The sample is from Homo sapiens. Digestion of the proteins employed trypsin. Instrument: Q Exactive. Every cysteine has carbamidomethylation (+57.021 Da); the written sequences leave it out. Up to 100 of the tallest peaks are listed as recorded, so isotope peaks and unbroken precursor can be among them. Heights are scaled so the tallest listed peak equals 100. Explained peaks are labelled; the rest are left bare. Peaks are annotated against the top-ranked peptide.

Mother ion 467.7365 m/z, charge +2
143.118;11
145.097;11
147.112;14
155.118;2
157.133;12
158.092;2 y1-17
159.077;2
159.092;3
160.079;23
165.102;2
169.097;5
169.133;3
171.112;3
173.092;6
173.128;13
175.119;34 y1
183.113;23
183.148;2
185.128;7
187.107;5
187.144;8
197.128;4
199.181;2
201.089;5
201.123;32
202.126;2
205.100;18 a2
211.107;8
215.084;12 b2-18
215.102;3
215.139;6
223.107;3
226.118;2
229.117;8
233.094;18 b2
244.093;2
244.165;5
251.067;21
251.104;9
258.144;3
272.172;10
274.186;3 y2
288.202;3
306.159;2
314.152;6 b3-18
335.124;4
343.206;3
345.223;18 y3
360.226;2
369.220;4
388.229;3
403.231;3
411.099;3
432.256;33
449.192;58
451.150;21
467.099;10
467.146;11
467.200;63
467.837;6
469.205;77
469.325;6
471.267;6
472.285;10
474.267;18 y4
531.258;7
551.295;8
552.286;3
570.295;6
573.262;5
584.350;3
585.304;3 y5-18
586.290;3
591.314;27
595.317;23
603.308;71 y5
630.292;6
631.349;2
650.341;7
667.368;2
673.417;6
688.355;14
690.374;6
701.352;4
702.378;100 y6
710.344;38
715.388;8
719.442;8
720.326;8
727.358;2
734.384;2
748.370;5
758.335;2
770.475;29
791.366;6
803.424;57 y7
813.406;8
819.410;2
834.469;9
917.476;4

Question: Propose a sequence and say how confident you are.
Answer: MTVEEAVR, probability 99%

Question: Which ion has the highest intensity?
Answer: The ion observed at m/z 702.378 is y6. It represents the last 6 residues (VEEAVR), charge 1+.

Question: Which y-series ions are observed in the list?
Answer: y1, y2, y3, y4, y5, y6 and y7.